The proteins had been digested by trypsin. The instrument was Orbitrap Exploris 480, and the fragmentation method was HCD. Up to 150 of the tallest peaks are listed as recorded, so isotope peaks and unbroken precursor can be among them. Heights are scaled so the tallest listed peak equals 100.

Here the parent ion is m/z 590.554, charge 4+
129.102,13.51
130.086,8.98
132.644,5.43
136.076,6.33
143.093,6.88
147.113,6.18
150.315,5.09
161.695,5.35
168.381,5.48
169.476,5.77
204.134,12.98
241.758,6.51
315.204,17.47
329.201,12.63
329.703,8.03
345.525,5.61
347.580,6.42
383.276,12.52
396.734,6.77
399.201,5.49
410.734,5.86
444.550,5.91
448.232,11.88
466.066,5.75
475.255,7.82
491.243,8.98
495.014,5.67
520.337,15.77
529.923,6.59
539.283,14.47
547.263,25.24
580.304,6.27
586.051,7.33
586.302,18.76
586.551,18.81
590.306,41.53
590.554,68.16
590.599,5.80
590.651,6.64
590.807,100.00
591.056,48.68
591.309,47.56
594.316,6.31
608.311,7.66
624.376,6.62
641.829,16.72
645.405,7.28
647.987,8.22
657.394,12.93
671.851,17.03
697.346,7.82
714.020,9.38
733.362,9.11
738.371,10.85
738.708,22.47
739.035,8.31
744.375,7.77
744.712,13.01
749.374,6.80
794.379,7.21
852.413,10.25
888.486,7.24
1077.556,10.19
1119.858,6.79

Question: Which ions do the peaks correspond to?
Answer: [(129.102, "y1-H2O"), (130.086, "y1-NH3"), (136.076, "Imm-Y"), (147.113, "y1"), (204.134, "y2"), (329.201, "b5++"), (329.703, "b5++ M+1"), (383.276, "b3"), (410.734, "b6++"), (448.232, "b10+++"), (475.255, "b7++"), (491.243, "b11+++"), (520.337, "b4"), (539.283, "b8++"), (586.051, "prec-H2O++++"), (586.302, "prec-NH3++++"), (586.551, "prec-NH3++++ M+1"), (590.554, "prec++++"), (590.807, "prec++++ M+1"), (591.056, "prec++++ M+2"), (591.309, "prec++++ M+3"), (641.829, "y11++"), (645.405, "y6"), (647.987, "b15+++"), (657.394, "b5"), (671.851, "b10++"), (697.346, "y12-NH3++"), (738.371, "b18+++"), (738.708, "b18+++ M+1"), (739.035, "b18+++ M+2"), (749.374, "y18+++"), (888.486, "y8"), (1077.556, "b8")]

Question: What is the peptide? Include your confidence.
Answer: LLRHHYEQHQEDQARTLGK
Certainty: 0.99